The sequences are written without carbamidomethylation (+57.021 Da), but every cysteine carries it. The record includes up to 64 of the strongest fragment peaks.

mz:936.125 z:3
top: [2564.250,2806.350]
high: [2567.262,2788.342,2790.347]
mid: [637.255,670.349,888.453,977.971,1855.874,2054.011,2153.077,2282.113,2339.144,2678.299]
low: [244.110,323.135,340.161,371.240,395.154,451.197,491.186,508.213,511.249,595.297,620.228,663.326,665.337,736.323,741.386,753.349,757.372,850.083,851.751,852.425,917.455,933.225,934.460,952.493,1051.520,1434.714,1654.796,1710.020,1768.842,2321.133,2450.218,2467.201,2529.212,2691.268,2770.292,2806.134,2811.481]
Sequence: QNPQGEVVVSNGYFVHYFAPSDVPR [0.99]
Modified residues: none
Theoretical neutral mass: 2805.3511 Da
Share of listed intensity explained: 72%
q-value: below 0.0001
Neutral mass: 2805.353 Da
Fragment annotation: 371.240 y3, 670.349 y6, 741.386 y7, 888.453 y8, 1051.520 y9, 1434.714 y12, 1654.796 y14, 1768.842 y15, 1855.874 y16, 977.971 y17 2+, 2054.011 y18, 2153.077 y19, 2282.113 y20, 2339.144 y21, 2467.201 y22, 2564.250 y23, 2678.299 y24, 340.161 b3, 753.349 b7, 852.425 b8, 323.135 b3-NH3, 451.197 b4-NH3, 508.213 b5-NH3, 637.255 b6-NH3, 736.323 b7-NH3, 934.460 b9-NH3, 2806.350 p, 511.249 int(PQGEV)

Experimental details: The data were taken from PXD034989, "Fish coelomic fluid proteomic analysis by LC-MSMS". Whole fluids stacked on NuPAGE gel and in-gel trypsin digested; HPLC fractions digested in solution. nanoLC on Aurora C18 column with 120 min (fluids) or 40 min (fractions) gradient, timsTOF Pro PASEF DDA. The protein sample was treated with trypsin for digestion. Instrument = timsTOF Pro.